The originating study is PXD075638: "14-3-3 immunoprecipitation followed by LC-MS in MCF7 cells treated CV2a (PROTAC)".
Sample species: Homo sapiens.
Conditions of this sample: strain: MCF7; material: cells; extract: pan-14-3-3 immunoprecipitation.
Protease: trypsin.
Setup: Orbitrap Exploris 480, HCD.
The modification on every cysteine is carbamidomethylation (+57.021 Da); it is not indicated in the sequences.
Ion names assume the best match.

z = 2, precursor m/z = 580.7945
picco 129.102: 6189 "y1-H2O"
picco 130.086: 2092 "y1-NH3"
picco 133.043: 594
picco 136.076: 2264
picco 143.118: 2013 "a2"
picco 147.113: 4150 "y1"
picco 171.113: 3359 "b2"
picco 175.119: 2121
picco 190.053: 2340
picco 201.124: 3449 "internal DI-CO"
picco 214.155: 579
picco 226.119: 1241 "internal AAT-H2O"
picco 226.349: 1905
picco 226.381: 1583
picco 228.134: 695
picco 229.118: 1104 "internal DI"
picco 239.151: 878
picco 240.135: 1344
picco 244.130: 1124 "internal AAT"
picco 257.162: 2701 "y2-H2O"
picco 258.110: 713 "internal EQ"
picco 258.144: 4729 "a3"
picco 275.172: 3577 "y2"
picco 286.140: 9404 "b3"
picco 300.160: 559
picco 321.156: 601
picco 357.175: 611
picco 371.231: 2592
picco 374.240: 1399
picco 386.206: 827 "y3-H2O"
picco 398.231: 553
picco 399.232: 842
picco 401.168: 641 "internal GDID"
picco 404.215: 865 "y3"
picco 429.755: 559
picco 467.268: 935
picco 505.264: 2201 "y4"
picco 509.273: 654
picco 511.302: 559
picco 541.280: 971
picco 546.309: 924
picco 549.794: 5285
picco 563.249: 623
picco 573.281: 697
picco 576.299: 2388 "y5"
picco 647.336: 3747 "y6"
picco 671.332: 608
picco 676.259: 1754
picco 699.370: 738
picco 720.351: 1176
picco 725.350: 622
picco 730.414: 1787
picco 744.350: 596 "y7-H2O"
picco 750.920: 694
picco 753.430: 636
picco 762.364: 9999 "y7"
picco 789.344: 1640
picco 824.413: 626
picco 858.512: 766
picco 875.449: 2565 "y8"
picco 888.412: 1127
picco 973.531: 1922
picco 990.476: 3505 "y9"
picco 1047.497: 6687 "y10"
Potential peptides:
#1 LGDIDAATEQK | very strong, 99%
Formula: C48H81N13O20
Monoisotopic mass: 1159.5721 Da
Precursor error: +2.0 ppm
Bond coverage: 10 of 10
Taxon: Homo sapiens